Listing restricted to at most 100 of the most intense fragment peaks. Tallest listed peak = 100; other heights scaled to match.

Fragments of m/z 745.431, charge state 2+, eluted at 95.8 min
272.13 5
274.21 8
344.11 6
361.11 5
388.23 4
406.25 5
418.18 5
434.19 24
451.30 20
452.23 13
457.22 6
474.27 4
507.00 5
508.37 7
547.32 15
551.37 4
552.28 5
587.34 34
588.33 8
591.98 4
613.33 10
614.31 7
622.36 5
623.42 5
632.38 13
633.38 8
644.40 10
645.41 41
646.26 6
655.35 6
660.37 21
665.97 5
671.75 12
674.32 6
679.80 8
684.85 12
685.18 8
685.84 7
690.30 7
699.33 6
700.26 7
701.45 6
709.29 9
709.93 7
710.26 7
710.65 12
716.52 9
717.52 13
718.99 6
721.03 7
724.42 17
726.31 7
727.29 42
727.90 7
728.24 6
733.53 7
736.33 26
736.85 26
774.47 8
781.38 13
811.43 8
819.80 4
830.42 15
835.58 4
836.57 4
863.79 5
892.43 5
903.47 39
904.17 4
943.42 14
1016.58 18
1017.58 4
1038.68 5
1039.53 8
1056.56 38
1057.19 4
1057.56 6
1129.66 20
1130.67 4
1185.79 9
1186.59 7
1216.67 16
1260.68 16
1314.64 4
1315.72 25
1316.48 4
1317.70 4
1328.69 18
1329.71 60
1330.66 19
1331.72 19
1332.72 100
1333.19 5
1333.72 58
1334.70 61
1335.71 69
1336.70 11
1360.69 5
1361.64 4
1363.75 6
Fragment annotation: y(3) at 361.11, y(4) at 474.27, y(5) at 587.34, y(6) at 716.52, y(7) at 830.42, y(8) at 943.42, y(9) at 1056.56, b(1) at 434.19, b(2) at 547.32, b(3) at 660.37, b(4) at 774.47, b(5) at 903.47, b(6) at 1016.58, b(7) at 1129.66, b(9) at 1315.72, y(3)-NH3 at 344.11, y(4)-NH3 at 457.22, y(6)-NH3 at 699.33, y(9)-NH3 at 1039.53, a(1) at 406.25, a(3) at 632.38, precursor-H2O(2+) at 736.33, y(5) isotope at 588.33, b(6) isotope at 1017.58, b(7) isotope at 1130.67
Top hit: (+304.21)-ELLNELLGER [high, 99%]
Mods: a TMTpro tag on the N-terminus | Monoisotopic mass: 1488.8472 Da | Bond coverage: 8 of 9 | Source protein: DNA-directed DNA polymerase (KY5_4414c, A0A291QCT0) | Protein positions: 234-243 | Species: Streptomyces formicae | Neutral mass: 1488.847 Da | Stretches of unproven order: G8-E9

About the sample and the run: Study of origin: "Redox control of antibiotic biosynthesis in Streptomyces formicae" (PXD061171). The sample was taken from Streptomyces formicae. Experimental condition: material: whole-cell biomass; medium: SFM agar; time: 5 days growth. The proteins had been digested by trypsin. For these measurements the instrument was Orbitrap Eclipse and fragmentation was done by CID. Fragment m/z values are accurate only to about 0.5.